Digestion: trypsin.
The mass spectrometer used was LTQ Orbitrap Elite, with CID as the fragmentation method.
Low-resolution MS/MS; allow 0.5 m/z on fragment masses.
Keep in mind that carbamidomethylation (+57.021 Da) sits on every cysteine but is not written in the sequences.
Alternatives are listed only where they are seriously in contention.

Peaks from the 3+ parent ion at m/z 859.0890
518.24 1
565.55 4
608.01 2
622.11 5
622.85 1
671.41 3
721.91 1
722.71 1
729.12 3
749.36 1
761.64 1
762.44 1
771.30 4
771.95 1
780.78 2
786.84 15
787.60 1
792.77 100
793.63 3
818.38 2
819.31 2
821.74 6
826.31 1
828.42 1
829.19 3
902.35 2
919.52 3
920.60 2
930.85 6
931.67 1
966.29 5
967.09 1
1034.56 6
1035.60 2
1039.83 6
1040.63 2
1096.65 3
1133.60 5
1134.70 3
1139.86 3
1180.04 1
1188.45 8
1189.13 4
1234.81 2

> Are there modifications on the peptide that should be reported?
Yes. Reportable: oxidation on M6.

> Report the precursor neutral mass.
M = (m/z − 1.00728) × 3 = 2574.245 Da.

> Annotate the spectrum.
y7 818.38; y8 +T 919.52; y9 +D 1034.56; y10 +V 1133.60; y17++ 930.85; y18++ +A 966.29; y19++ +M(+15.99) 1039.83; y21++ +SL 1139.86; y22++ +P 1188.45; y22+++ 792.77; y22-H2O+++ or y22-NH3+++ 786.84; y9 13C 1035.60; y10 13C 1134.70

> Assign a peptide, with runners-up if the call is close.
* LSPSLM(+15.99)AGFSAHNIVDTGNEELTR: high

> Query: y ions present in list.
y7, y8, y9, y10, y17, y18, y19, y21 and y22.